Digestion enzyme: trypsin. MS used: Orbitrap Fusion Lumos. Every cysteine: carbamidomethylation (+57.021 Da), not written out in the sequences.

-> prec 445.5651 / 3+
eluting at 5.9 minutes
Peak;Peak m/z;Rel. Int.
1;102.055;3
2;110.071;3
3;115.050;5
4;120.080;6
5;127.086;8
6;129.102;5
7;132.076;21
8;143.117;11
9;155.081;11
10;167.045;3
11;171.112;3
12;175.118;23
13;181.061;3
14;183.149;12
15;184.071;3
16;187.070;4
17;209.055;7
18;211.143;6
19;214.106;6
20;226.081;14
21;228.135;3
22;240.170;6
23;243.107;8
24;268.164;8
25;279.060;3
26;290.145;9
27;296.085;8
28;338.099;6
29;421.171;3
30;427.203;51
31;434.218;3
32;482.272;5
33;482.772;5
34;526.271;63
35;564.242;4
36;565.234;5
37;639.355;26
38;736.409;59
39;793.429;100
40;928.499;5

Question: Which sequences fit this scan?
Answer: NQEGLGPIVHDR
How sure: confident, 99%
Also possible: none

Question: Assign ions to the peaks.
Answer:
- 793.429: y_7
- 526.271: y_4
- 736.409: y_6
- 427.203: y_3
- 639.355: y_5
- 175.118: y_1
- 226.081: b_2-NH3
- 183.149: internal PI-CO
- 155.081: internal GP
- 143.117: internal GL-CO
- 290.145: y_2
- 268.164: internal LGP
- 243.107: b_2
- 127.086: internal GP-CO
- 214.106: y_3^2
- 211.143: internal PI
- 482.772: y_9^2 13C
- 482.272: y_9^2
- 187.070: internal EG
- 110.071: immonium H
- 102.055: immonium E
- 171.112: internal GL
- 228.135: internal GLG